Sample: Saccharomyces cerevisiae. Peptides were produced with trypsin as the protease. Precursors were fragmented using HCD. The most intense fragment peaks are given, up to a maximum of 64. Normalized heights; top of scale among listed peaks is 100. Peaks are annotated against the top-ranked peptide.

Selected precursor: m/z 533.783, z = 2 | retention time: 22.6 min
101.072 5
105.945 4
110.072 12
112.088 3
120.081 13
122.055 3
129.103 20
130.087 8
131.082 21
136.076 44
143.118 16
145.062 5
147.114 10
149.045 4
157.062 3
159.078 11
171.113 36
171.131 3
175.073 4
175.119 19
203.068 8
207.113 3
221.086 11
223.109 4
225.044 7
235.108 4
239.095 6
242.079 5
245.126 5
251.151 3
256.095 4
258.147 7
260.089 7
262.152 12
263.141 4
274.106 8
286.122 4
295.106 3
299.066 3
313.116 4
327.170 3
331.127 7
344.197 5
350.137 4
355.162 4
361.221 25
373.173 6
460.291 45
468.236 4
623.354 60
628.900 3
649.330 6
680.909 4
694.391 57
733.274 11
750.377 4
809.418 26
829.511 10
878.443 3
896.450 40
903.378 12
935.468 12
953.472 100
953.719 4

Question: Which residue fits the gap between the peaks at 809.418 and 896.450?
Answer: Gap 87.032: serine (S), residue mass 87.032.

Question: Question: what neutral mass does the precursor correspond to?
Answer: That works out to 1065.551 Da: (m/z − 1.00728) × 2.

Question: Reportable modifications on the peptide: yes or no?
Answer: None to report.

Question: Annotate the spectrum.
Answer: 175.119 y1 | 262.152 y2 | 361.221 y3 | 460.291 y4 | 623.354 y5 | 694.391 y6 | 809.418 y7 | 896.450 y8 | 953.472 y9 | 171.113 b2 | 258.147 b3 | 373.173 b4 | 245.126 y2-NH3 | 344.197 y3-NH3 | 878.443 y8-H2O | 935.468 y9-H2O | 468.236 y9-H2O++ | 355.162 b4-H2O | 143.118 a2 | 145.062 int(GS) | 175.073 int(SD-CO) | 203.068 int(SD) | 207.113 int(AY-CO) | 235.108 int(AY) | 242.079 int(GSD-H2O) | 256.095 int(SDA-H2O) | 260.089 int(GSD) | 263.141 int(YV) | 274.106 int(SDA) | 331.127 int(GSDA) | 350.137 int(DAY) | 112.088 imm(R-NH3) | 136.076 imm(Y)

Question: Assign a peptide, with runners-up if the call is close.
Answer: LGSDAYVVSR, 99%

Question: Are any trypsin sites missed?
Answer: Count: 0.